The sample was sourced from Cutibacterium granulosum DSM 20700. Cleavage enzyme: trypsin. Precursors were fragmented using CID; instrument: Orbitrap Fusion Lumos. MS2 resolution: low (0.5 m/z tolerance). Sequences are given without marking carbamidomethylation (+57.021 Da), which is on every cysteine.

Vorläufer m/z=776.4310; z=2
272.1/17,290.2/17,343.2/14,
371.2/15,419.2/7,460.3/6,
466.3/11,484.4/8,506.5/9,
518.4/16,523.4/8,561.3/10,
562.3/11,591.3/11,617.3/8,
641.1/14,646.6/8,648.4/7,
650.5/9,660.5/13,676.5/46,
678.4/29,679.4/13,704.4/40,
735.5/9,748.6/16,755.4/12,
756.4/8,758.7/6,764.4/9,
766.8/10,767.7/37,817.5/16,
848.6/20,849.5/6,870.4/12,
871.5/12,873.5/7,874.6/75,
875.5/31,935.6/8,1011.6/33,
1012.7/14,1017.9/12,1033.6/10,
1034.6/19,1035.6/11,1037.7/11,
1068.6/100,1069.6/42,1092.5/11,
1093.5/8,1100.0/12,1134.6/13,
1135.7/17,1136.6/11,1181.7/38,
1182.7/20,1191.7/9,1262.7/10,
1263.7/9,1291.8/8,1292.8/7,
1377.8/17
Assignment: TVAVLGHGISVVEDR - firm
PTMs: none | Formula: C67H114N20O22 | Monoisotopic mass: 1550.8417 Da | Mass error: +3.7 ppm | Explained intensity: 75% | Backbone bonds with an ion: 13 of 14 | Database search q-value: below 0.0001 | Measured neutral mass: 1550.847 Da | Order taken from the database: T1-V2
Annotation:
| m/z | ion |
|---|---|
| 272.1 | b3 |
| 290.2 | y2 |
| 343.2 | a4 |
| 371.2 | b4 |
| 419.2 | y3 |
| 466.3 | b5-18 |
| 484.4 | b5 |
| 506.5 | y9^2 |
| 518.4 | y4 |
| 523.4 | b6-18 |
| 591.3 | y11^2 |
| 617.3 | y5 |
| 641.1 | y12^2 |
| 650.5 | a7 |
| 660.5 | b7-18 |
| 676.5 | y13^2 |
| 678.4 | b7 |
| 679.4 | b7 13C |
| 704.4 | y6 |
| 735.5 | b8 |
| 767.7 | precursor-18^2 |
| 817.5 | y7 |
| 848.6 | b9 |
| 849.5 | b9 13C |
| 874.6 | y8 |
| 875.5 | y8 13C |
| 935.6 | b10 |
| 1011.6 | y9 |
| 1012.7 | y9 13C |
| 1034.6 | b11 |
| 1035.6 | b11 13C |
| 1068.6 | y10 |
| 1069.6 | y10 13C |
| 1181.7 | y11 |
| 1182.7 | y11 13C |
| 1262.7 | b13 |
| 1377.8 | b14 |